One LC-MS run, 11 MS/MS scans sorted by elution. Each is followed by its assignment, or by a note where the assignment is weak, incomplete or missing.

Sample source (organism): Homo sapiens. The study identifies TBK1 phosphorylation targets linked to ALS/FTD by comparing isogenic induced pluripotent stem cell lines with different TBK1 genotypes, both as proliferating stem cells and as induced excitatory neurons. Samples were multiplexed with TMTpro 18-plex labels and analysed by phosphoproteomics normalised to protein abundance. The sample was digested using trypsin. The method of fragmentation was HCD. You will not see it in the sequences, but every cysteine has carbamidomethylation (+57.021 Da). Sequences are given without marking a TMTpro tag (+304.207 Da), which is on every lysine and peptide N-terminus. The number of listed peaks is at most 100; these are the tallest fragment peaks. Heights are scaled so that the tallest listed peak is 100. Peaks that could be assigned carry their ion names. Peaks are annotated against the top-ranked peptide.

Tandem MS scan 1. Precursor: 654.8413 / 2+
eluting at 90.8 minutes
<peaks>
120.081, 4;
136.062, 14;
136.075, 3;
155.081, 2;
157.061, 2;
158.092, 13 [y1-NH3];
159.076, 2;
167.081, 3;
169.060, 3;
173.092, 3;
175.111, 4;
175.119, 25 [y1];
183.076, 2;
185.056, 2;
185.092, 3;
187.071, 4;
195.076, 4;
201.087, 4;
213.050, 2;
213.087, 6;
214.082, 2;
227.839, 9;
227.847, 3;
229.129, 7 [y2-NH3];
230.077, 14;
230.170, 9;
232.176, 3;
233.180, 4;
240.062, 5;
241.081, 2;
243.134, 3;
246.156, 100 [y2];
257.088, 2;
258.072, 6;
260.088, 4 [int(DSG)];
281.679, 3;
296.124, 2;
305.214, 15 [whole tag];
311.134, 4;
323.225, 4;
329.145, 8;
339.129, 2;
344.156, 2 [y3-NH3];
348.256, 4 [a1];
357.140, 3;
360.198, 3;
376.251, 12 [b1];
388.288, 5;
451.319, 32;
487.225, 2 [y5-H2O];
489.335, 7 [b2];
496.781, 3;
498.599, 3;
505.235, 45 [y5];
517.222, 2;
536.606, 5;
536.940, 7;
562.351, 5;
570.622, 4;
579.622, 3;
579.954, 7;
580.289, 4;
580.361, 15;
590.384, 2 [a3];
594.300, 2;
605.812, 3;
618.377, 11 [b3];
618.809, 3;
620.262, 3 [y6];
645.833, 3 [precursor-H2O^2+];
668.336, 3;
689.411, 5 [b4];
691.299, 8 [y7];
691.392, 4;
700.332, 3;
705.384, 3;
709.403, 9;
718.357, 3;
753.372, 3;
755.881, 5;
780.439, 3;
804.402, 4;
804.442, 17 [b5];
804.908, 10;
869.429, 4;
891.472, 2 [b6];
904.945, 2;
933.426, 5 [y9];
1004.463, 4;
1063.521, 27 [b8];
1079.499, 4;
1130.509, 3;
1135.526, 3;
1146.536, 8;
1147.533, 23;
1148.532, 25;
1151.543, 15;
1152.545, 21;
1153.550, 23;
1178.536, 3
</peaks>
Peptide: ALEADSGDAR, confident
Mass error: +2.9 ppm
Intensity explained: 41%
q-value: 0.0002

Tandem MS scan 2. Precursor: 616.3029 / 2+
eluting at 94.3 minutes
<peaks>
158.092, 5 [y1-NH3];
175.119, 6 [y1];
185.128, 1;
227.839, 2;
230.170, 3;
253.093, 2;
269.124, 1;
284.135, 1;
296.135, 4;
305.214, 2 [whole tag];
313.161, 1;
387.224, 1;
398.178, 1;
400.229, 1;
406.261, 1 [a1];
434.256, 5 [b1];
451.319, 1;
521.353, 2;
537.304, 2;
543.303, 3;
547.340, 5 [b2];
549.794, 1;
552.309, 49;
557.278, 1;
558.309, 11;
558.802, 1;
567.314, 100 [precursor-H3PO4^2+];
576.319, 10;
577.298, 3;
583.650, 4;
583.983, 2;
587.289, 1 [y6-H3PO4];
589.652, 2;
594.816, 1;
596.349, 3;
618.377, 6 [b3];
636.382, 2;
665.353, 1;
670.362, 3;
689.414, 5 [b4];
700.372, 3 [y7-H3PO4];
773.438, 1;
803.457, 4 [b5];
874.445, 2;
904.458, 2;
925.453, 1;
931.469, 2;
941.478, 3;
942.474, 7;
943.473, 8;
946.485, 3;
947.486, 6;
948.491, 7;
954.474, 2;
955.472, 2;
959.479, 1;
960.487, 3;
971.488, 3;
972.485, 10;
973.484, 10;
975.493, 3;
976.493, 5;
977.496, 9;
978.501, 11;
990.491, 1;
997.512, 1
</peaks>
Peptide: ELAANSS[Phospho]R, possible / ELAANS[Phospho]SR, possible
The peaks do not settle the modification site.

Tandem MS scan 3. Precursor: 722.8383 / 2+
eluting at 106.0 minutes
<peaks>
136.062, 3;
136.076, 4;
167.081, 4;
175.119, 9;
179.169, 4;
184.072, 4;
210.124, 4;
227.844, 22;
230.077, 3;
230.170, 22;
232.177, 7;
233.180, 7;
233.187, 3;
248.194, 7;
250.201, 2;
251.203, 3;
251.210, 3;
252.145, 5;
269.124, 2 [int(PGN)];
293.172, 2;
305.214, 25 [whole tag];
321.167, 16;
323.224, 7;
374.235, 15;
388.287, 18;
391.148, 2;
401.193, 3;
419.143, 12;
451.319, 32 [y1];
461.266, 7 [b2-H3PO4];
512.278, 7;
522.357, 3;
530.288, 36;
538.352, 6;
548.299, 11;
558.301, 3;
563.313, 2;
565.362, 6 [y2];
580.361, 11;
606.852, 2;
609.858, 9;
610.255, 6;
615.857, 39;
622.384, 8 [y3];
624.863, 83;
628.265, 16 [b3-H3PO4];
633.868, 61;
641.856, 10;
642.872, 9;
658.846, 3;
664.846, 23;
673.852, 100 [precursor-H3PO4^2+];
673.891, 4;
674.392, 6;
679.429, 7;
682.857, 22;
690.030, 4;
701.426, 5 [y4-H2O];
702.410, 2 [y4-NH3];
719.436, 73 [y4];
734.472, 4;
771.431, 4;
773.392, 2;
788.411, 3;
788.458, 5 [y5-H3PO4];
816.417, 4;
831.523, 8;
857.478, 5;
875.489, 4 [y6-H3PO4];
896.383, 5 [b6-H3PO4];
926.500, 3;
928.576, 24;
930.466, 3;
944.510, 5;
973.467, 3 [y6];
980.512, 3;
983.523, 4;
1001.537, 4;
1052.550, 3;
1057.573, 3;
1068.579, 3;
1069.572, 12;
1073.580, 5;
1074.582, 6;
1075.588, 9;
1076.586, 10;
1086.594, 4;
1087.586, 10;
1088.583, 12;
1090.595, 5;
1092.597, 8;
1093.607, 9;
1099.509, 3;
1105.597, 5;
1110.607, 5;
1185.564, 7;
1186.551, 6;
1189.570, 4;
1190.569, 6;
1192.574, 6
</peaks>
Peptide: S[Phospho]SS[Phospho]PGNK, confident
Mass error: -2.5 ppm
Intensity explained: 28%

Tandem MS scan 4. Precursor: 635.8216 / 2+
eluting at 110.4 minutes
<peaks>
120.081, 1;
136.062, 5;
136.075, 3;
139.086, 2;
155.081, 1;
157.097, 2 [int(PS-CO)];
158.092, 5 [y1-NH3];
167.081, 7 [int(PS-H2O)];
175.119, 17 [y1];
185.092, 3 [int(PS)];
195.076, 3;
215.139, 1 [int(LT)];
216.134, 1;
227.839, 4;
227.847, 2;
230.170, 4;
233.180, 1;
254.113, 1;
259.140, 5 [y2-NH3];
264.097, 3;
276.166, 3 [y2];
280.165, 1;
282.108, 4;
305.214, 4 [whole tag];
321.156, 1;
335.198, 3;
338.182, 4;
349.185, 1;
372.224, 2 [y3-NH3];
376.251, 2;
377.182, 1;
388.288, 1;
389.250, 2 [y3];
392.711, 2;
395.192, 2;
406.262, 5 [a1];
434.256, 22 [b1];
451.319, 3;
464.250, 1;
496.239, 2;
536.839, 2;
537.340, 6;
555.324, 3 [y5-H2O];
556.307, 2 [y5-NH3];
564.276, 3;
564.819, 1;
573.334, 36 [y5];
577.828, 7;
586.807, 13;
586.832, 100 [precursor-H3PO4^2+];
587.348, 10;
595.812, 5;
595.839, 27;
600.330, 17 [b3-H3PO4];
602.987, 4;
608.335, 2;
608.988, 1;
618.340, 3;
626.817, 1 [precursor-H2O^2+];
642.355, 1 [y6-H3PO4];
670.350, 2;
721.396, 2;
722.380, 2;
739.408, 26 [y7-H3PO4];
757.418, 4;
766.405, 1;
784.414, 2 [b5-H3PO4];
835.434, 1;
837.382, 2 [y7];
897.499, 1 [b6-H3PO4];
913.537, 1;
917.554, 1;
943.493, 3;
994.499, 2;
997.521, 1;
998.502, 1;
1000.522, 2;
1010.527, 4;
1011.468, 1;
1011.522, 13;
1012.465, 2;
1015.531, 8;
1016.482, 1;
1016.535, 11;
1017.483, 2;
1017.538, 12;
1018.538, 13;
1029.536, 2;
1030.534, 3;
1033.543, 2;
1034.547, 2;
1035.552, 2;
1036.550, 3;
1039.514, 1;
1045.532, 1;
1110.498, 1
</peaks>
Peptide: EPS[Phospho]PSLTR, confident
Mass error: -0.3 ppm
Intensity explained: 52%
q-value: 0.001

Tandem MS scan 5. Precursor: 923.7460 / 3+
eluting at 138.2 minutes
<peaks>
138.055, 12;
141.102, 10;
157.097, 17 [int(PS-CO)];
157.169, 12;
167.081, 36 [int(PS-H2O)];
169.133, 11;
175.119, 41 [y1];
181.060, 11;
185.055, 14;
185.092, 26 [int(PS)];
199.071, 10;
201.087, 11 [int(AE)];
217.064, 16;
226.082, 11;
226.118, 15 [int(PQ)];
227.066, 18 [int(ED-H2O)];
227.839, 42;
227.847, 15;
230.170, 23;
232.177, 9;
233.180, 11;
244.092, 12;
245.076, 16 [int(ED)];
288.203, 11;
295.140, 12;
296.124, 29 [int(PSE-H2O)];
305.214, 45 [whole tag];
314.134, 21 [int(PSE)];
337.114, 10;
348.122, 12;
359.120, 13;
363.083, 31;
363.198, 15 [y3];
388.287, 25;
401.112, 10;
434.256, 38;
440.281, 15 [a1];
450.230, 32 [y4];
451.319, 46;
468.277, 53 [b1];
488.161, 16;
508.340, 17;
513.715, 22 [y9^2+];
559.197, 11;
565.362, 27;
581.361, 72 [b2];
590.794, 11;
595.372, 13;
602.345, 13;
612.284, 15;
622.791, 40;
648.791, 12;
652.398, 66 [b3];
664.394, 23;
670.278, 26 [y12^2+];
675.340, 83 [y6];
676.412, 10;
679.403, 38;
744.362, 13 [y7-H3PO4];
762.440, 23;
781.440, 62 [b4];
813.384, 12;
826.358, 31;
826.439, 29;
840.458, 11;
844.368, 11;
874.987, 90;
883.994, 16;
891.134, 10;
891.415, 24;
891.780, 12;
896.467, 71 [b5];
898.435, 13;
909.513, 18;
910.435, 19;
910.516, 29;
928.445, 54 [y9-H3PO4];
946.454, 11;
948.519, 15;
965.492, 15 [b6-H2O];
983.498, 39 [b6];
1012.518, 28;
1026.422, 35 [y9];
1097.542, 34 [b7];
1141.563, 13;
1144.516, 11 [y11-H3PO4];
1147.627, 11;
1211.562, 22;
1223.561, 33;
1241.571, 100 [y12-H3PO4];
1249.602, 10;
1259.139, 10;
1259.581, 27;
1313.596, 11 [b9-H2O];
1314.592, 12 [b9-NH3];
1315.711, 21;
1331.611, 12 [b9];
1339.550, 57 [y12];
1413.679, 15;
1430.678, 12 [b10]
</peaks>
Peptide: YLAEDSNM[Oxidation]SVPSEPSS[Phospho]PQSSTR, probable
Mass error: -0.4 ppm
Intensity explained: 49%

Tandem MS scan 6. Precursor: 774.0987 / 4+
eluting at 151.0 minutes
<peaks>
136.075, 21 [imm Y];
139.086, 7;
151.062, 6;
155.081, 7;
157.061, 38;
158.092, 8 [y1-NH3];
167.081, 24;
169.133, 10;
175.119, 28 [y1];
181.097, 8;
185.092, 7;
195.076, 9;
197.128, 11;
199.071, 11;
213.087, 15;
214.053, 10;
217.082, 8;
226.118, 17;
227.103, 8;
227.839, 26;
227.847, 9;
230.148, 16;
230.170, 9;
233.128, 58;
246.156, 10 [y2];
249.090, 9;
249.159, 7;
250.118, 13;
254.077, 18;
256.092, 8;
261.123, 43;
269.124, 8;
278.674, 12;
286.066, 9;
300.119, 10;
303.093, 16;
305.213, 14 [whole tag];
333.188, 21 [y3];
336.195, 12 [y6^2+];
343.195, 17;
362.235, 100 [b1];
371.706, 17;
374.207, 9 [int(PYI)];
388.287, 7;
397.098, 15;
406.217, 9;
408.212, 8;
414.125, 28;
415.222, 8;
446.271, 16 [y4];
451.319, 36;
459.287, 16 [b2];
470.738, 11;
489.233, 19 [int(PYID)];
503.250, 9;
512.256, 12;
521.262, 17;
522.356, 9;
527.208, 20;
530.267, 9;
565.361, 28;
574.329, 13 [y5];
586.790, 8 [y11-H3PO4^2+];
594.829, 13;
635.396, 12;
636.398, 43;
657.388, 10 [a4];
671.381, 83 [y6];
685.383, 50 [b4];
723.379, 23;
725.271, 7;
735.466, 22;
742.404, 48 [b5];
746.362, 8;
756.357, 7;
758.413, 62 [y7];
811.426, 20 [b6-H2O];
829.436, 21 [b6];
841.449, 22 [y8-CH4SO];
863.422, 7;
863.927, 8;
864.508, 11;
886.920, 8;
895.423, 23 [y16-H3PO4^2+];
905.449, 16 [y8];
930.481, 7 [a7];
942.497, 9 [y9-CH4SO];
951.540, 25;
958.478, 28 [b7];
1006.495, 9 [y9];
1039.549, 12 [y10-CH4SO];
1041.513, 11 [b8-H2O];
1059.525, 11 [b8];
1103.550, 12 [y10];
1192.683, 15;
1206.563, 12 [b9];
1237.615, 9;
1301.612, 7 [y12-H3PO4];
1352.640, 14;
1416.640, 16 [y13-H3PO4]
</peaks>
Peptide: GPPEGSETM[Oxidation]PYIDES[Phospho]PTM[Oxidation]SPQLSAR, confident
Mass error: -0.8 ppm
Intensity explained: 45%

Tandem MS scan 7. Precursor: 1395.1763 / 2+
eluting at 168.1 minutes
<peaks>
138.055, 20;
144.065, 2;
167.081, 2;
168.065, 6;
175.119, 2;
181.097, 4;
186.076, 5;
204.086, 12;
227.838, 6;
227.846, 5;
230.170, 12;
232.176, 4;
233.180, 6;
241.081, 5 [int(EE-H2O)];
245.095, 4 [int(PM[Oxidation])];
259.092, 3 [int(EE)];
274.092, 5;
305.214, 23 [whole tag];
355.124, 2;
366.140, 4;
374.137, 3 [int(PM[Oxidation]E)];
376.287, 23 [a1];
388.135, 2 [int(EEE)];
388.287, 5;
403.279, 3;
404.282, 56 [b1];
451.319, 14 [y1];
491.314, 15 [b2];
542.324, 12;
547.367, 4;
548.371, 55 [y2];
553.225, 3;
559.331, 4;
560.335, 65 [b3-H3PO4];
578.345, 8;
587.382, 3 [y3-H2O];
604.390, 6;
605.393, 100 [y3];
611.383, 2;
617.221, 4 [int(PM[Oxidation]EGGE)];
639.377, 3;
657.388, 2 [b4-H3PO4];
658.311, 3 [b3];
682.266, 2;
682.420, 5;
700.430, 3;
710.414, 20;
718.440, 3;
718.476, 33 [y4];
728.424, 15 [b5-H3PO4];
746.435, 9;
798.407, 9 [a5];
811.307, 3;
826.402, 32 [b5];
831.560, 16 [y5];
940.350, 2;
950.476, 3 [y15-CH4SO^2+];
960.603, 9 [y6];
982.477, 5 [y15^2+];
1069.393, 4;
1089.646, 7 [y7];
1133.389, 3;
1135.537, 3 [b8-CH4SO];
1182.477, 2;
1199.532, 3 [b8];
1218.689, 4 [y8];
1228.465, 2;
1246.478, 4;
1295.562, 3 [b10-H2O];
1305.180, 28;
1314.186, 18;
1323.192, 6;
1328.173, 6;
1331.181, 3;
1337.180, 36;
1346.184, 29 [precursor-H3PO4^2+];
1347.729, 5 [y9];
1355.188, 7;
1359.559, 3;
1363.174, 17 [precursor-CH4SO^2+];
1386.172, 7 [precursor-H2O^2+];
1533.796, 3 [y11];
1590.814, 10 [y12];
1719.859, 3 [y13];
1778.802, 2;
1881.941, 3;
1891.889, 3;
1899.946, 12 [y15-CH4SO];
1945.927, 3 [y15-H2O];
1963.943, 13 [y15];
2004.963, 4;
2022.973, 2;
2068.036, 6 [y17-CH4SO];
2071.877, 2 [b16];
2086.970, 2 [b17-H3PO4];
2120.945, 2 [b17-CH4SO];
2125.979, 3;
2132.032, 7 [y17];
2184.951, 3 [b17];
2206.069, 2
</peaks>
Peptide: VSS[Phospho]PAPM[Oxidation]EGGEEEEELLGPK, confident
Mass error: +0.2 ppm
Intensity explained: 66%
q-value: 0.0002

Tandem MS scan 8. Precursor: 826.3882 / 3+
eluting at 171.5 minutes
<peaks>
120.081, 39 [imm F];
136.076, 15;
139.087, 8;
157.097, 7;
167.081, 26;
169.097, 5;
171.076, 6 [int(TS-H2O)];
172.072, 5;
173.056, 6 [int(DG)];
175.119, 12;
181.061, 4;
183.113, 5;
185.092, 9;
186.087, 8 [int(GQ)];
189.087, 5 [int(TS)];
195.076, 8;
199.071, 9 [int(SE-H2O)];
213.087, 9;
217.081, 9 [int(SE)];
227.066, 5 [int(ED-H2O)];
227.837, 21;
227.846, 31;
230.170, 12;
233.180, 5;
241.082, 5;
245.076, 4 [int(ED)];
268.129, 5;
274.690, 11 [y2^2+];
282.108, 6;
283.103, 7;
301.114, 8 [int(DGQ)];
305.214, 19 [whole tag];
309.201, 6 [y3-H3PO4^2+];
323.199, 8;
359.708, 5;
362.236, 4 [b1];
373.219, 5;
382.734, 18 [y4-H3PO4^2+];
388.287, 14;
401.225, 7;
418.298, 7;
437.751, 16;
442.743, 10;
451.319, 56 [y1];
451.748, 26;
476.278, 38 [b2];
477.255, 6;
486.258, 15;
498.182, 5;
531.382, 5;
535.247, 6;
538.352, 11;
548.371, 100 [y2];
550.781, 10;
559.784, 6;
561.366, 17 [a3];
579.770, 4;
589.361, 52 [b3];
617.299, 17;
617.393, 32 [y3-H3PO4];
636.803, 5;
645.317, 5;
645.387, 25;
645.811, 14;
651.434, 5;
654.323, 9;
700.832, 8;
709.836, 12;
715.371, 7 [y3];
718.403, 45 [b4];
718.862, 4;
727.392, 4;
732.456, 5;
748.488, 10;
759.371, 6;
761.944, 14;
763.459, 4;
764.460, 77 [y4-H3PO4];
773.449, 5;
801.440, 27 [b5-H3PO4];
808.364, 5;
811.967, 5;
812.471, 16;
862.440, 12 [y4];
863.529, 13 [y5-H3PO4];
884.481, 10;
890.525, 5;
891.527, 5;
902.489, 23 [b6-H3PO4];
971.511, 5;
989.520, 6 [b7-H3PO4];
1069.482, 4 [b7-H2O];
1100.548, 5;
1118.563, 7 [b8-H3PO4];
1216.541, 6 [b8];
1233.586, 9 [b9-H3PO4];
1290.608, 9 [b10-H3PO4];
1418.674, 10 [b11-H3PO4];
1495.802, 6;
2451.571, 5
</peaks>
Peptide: GNIET[Phospho]TSEDGQVFS[Phospho]PK, probable / GNIETT[Phospho]SEDGQVFS[Phospho]PK, unlikely
The peaks do not settle the modification site.
Mass error: +0.3 ppm
Intensity explained: 55%
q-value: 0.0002

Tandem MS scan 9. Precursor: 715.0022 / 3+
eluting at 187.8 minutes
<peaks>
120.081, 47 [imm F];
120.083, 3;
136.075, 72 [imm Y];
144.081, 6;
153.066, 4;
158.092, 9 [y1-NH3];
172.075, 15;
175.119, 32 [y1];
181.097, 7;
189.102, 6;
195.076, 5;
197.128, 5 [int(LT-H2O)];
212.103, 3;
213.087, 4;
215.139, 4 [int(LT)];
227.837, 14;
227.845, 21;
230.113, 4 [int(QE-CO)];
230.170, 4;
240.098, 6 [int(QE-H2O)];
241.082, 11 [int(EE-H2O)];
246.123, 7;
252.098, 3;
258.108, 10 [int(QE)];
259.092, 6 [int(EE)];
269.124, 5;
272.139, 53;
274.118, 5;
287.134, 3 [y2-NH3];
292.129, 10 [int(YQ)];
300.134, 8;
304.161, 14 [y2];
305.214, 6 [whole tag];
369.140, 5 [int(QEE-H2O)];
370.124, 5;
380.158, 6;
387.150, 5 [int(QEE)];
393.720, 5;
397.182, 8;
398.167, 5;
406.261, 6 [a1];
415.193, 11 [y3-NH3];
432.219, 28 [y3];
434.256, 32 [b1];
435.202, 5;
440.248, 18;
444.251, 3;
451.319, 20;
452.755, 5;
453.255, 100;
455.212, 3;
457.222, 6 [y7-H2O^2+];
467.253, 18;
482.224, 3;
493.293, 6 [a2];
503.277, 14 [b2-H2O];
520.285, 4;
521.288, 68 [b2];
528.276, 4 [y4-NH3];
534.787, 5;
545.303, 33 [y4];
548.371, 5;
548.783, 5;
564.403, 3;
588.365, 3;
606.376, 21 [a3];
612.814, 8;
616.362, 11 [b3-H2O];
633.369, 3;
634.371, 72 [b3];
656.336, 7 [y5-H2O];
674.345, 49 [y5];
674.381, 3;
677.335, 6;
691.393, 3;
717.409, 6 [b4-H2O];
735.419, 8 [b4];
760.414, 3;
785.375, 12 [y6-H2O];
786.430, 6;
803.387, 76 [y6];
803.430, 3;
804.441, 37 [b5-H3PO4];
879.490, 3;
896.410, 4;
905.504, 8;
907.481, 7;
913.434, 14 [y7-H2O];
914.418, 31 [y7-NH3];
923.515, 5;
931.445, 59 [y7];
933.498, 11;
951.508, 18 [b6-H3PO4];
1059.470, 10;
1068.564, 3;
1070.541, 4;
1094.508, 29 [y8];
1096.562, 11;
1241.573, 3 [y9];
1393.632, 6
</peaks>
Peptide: ESLTS[Phospho]FYQEEIQER, confident
Mass error: +0.2 ppm
Intensity explained: 64%
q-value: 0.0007

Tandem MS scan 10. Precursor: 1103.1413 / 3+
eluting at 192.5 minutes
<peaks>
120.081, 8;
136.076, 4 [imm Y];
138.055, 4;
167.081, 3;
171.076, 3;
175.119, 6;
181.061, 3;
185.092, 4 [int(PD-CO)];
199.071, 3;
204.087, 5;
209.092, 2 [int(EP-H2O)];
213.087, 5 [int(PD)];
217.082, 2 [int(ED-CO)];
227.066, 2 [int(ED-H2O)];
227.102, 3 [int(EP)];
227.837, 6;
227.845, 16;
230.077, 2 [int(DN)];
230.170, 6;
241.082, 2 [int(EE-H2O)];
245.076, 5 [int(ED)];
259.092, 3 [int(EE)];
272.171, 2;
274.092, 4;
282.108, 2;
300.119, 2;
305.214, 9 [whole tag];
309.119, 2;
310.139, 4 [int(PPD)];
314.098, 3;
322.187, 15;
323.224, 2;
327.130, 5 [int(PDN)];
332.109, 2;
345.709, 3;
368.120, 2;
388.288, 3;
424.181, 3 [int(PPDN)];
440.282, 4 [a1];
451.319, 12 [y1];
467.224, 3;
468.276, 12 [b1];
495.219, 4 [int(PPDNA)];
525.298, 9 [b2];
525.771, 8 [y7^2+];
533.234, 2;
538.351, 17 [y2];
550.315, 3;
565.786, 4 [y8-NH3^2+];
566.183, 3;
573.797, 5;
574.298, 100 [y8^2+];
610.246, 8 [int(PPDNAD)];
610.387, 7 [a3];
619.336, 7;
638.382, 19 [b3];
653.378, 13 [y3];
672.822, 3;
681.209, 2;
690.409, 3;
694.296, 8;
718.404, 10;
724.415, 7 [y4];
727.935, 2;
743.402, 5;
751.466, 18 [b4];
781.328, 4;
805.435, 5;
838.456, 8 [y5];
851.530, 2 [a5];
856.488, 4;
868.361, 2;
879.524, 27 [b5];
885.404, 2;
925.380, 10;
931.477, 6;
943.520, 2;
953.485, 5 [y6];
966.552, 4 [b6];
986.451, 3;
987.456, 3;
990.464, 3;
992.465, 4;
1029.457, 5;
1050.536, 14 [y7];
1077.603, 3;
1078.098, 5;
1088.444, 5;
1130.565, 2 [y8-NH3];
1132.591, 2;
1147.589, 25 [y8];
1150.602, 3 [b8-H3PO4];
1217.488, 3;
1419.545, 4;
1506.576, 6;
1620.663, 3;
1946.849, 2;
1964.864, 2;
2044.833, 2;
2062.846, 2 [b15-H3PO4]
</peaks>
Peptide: YGLLQSS[Phospho]DNS[Phospho]EDEEEPPDNADSK, probable
Mass error: +1.0 ppm
Intensity explained: 61%
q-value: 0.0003

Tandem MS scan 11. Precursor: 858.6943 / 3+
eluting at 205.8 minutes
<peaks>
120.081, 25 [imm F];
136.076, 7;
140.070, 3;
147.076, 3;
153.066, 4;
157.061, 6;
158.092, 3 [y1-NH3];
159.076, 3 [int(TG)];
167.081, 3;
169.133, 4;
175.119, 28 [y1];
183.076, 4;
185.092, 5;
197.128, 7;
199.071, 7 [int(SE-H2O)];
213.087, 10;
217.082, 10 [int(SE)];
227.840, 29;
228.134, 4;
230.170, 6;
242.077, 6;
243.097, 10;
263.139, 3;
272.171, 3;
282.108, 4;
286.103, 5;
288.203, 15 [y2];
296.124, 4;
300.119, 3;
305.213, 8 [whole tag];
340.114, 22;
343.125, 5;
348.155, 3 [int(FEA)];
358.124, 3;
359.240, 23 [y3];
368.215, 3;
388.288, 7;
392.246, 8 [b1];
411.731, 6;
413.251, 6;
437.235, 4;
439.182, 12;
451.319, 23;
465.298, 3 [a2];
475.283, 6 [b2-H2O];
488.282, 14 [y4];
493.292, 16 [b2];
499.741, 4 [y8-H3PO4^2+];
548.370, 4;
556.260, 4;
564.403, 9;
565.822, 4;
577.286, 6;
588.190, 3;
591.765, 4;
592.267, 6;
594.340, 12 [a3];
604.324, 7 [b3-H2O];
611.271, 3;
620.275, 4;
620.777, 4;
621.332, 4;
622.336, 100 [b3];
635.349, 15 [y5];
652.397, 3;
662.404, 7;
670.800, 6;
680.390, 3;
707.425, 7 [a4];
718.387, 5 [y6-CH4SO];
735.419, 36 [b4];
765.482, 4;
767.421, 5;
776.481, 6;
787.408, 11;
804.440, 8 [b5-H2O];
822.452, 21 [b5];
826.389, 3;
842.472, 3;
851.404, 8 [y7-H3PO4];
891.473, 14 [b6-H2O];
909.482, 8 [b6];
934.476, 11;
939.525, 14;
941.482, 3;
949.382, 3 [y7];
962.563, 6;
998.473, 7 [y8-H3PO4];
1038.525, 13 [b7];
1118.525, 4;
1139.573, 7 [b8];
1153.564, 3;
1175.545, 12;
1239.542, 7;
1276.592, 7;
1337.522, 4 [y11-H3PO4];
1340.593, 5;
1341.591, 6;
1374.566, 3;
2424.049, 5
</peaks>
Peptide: STEISSETGS[Phospho]DFS[Phospho]M[Oxidation]FEALR, confident
Mass error: +0.2 ppm
Intensity explained: 52%
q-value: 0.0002